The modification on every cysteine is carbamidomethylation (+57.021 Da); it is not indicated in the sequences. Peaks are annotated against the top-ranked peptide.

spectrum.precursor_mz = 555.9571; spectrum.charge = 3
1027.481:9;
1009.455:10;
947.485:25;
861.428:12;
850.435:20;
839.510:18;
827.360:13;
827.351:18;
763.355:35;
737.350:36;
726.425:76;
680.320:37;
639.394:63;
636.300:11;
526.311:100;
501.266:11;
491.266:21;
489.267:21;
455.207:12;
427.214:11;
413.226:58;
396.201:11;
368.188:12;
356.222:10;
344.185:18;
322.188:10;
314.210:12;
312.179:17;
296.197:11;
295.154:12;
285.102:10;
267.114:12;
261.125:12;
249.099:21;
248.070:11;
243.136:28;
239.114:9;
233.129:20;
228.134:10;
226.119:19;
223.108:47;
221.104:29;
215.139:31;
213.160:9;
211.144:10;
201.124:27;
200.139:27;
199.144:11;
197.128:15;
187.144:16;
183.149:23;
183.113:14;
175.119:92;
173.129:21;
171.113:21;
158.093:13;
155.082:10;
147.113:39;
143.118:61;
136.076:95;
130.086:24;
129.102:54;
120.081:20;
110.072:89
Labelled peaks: 175.119 = y1+ | 312.179 = y2+ | 413.226 = y3+ | 526.311 = y4+ | 639.394 = y5+ | 726.425 = y6+ | 839.510 = y7+ | 171.113 = b2+ | 455.207 = b4+ | 680.320 = b6+ | 827.351 = b7+ | 158.093 = y1-NH3+ | 295.154 = y2-NH3+ | 396.201 = y3-NH3+ | 763.355 = b7-CH4SO+ | 1009.455 = b9-H2O+ | 143.118 = a2+ | 427.214 = a4+ | 173.129 = internal-LS-CO | 183.113 = internal-LS-H2O | 187.144 = internal-LT-CO | 197.128 = internal-LT-H2O | 201.124 = internal-LS | 215.139 = internal-LT | 221.104 = internal-TH-H2O | 226.119 = internal-PQ | 239.114 = internal-TH | 261.125 = internal-LM[+15.9949] | 285.102 = internal-M[+15.9949]H | 296.197 = internal-LSI-H2O | 314.210 = internal-LSI | 110.072 = imm. H
Candidate: GLM[+15.9949]HPQM[+15.9949]LSILTHR
Estimated probability: 99%
Formula: C71H120N22O20S2 | Intensity explained: 58% | Cleavages seen: 10 of 13 | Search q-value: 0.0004 | Measured neutral mass: 1664.849 Da | Order not fixed by the main ion series: G1-L2, M3-H4, P5-Q6

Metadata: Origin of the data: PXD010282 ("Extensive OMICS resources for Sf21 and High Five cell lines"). The study's record names Spodoptera frugiperda and Trichoplusia ni. The sample: strain: Sf21; material: cells; extract: tryptic peptides, high pH reversed-phase prefractionated; method: MaxQuant Andromeda peak list, HCD FTMS. Proteins were cut into peptides with trypsin. Note that fragments of known charge are reported as if singly charged.